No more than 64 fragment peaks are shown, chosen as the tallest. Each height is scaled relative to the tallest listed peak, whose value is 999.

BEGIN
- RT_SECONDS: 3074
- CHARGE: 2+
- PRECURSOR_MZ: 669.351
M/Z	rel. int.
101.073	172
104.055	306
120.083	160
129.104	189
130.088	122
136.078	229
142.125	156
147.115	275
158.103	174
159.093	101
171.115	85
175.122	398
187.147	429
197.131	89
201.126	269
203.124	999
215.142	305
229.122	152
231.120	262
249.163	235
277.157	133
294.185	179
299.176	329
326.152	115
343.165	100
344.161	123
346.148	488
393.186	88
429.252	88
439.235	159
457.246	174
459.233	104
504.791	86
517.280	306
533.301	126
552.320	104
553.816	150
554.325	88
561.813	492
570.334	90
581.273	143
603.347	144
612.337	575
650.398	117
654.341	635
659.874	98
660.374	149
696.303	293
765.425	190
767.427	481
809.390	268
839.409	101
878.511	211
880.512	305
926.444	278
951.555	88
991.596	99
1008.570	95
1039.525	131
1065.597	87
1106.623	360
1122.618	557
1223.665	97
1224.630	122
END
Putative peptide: IGQLSFEAVDMK, 0.90
Theoretical neutral mass: 1336.6697 Da
Explained intensity: 16%
Backbone bonds with an ion: 6 of 11
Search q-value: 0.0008
Measured neutral mass: 1336.687 Da
Stretches of unproven order: I1-G2, F6-V9, D10-M11
Assigned peaks: y1 147.12, y3 393.19, y7 839.41, y8 926.44, y9 1039.53, b2 171.12, b3 299.18, y1-H2O 129.10, y1-NH3 130.09, imm(Q) 101.07, imm(M) 104.06, imm(F) 120.08

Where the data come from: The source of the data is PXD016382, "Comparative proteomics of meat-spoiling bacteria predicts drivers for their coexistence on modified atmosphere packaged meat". Sample details: material: bacterial cells; medium: meat simulation medium; time: exponential growth phase. Cleavage enzyme: trypsin. Instrument: Q Exactive HF-X; fragmentation: HCD.